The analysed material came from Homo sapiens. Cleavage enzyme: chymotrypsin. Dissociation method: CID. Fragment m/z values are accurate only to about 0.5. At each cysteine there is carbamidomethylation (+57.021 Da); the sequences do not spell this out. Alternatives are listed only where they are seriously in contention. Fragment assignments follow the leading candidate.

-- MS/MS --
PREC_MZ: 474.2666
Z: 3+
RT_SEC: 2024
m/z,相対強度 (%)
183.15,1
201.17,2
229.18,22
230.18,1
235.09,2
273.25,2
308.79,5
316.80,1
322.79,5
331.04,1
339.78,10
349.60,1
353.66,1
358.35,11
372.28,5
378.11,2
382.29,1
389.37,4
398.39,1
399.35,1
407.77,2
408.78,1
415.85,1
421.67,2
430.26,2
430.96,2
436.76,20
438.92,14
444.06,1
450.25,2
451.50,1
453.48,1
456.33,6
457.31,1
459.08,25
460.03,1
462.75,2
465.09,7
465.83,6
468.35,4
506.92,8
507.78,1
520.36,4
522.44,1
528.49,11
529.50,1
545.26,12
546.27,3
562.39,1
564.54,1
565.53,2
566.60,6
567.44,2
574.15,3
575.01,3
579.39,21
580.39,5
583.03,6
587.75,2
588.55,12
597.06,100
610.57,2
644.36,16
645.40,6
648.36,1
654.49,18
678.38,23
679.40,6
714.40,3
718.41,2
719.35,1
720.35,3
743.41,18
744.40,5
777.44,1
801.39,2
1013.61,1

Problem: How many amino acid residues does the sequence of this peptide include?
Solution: Length: 12 residues.

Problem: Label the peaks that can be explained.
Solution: {"229.18": "y2", "322.79": "b5^2", "339.78": "y6^2", "372.28": "b6^2", "389.37": "y7^2", "438.92": "y8^2", "450.25": "b8^2", "468.35": "precursor-18^3", "528.49": "b9^2", "545.26": "b4", "546.27": "b4 M+1", "579.39": "y5", "580.39": "y5 M+1", "597.06": "b10^2", "644.36": "b5", "678.38": "y6", "679.40": "y6 M+1", "743.41": "b6", "744.40": "b6 M+1"}

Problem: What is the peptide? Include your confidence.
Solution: CLRDVVVGRHPL
Confidence in the match: 99%

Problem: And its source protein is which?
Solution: Agrin (AGRN, O00468), residues 2039 to 2050.

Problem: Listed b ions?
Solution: b4, b5, b6, b8, b9 and b10.